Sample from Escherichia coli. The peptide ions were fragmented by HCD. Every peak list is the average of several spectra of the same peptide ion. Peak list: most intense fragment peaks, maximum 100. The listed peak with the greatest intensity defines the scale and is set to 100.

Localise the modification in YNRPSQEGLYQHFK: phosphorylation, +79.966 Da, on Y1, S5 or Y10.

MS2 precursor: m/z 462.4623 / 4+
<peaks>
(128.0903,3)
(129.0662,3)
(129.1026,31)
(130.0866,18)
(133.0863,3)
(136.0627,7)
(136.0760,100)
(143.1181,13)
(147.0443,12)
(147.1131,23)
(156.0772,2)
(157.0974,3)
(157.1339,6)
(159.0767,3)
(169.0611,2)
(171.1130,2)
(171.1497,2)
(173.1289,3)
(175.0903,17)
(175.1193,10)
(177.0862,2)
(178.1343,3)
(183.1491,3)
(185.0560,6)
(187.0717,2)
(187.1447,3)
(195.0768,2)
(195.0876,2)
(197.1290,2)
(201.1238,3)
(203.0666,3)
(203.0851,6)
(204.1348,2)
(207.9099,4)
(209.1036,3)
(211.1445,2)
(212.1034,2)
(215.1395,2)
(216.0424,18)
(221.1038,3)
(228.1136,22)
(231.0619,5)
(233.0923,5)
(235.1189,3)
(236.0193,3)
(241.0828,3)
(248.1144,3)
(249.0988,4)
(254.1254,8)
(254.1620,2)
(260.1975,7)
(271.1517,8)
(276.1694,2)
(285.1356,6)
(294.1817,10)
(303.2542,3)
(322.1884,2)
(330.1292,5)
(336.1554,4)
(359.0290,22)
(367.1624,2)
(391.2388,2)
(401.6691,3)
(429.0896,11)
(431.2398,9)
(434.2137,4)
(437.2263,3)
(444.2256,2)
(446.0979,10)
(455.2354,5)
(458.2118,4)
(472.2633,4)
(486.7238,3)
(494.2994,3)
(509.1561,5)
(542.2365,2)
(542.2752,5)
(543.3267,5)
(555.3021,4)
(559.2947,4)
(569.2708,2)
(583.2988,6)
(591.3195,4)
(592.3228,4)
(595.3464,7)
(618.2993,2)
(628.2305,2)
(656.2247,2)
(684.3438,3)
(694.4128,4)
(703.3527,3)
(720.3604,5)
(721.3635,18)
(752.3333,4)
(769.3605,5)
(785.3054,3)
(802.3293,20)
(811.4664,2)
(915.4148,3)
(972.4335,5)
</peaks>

The modification is on Y10: YNRPSQEGLY(ph)QHFK. Take y7++ at 486.7238, y5 at 802.3293 and y7 at 972.4335: this evidence fits Y10 and not S5. Judged by b3 at 434.2137, y5 at 802.3293 and y7 at 972.4335, the fit is to Y10 and not to Y1.

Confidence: 0.99
Peak labels:
| m/z | ion |
|---|---|
| 129.1026 | y1-H2O |
| 130.0866 | y1-NH3 |
| 136.0760 | imm Y |
| 147.1131 | y1 |
| 216.0424 | imm Y(ph) |
| 276.1694 | y2-H2O |
| 294.1817 | y2 |
| 401.6691 | y5++ |
| 431.2398 | y3 |
| 434.2137 | b3 |
| 455.2354 | int NRPS |
| 458.2118 | y6++ |
| 486.7238 | y7++ |
| 509.1561 | int Y(ph)QH |
| 542.2365 | y8-H2O++ |
| 542.2752 | y4-NH3 |
| 559.2947 | y4 |
| 618.2993 | b5 |
| 656.2247 | int Y(ph)QHF |
| 785.3054 | y5-NH3 |
| 802.3293 | y5 |
| 915.4148 | y6 |
| 972.4335 | y7 |